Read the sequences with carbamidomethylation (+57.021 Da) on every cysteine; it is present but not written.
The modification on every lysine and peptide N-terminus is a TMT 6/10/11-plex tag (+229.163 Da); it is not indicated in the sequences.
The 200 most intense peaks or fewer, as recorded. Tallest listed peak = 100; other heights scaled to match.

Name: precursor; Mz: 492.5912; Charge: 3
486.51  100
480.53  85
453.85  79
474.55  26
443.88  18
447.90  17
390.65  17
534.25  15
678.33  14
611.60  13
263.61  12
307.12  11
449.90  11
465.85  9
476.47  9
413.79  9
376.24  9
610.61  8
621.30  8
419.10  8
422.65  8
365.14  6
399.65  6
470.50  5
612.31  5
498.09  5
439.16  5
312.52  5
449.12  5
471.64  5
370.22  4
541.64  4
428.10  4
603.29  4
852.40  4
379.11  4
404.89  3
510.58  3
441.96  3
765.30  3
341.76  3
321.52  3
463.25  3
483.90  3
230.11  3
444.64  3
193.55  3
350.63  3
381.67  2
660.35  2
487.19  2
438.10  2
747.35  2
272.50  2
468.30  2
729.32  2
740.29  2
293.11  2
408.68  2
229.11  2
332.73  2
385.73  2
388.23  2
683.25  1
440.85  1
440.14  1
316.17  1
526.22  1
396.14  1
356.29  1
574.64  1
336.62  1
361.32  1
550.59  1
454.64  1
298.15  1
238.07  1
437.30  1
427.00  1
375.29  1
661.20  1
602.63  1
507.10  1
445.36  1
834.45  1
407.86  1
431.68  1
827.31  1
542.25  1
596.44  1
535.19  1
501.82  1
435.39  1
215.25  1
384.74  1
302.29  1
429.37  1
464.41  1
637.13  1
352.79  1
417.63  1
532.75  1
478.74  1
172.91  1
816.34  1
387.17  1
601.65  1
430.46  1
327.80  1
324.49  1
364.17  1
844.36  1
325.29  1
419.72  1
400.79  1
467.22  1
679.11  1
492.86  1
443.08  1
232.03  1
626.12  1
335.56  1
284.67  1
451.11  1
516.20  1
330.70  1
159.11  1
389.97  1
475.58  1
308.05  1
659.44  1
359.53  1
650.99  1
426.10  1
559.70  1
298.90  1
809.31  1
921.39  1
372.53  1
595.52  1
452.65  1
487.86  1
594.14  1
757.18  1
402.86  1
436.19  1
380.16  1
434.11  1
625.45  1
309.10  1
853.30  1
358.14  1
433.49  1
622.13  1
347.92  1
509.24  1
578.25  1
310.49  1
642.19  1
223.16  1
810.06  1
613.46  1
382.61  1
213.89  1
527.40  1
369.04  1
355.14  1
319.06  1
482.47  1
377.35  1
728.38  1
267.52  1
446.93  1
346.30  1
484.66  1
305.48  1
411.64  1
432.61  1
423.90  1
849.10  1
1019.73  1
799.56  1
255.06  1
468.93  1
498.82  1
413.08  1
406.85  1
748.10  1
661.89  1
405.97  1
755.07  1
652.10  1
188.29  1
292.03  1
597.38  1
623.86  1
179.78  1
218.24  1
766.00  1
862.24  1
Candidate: RAS[Phospho]SSGSASK
Probability correct: 0.95
PTMs: phosphorylation on S3 | Chemical formula: C51[13C]8H105N16[15N]2O23P | Error: -2.0 ppm | Protein: Microtubule-associated protein RP/EB family member 2 (MAPRE2, Q15555) | Location: 226-235 | Organism: Homo sapiens | Order taken from the database: A2-S3
Annotated peaks: 486.51 (p-H2O^3+) | 390.65 (b5-H2O^2+) | 534.25 (y3) | 678.33 (y5) | 263.61 (b3-H3PO4^2+) | 307.12 (b4-H3PO4^2+) | 376.24 (y1) | 621.30 (y4) | 422.65 (b7-H3PO4^2+) | 399.65 (b5^2+) | 439.16 (b2-H2O) | 428.10 (b6^2+) | 603.29 (y4-H2O) | 852.40 (y7) | 379.11 (b6-H3PO4^2+) | 765.30 (y6) | 463.25 (y2) | 193.55 (b1^2+) | 350.63 (b5-H3PO4^2+) | 660.35 (y5-H2O) | 440.14 (b2-H2O M+1) | 661.20 (y5-H2O M+1) | 535.19 (y3 M+1) | 464.41 (y2 M+1) | 853.30 (y7 M+1) | 622.13 (y4 M+1) | 377.35 (y1 M+1)

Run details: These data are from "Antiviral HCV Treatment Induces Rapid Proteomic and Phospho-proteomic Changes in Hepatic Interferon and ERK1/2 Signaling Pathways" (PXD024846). The sample comes from Homo sapiens. Sample conditions: material: liver biopsy; clinical group: chronic hepatitis C virus infection; treatment: before and after direct-acting antiviral therapy mixed in TMT plex. The measurements were made on Orbitrap Fusion. Fragment tolerance: 0.5 m/z.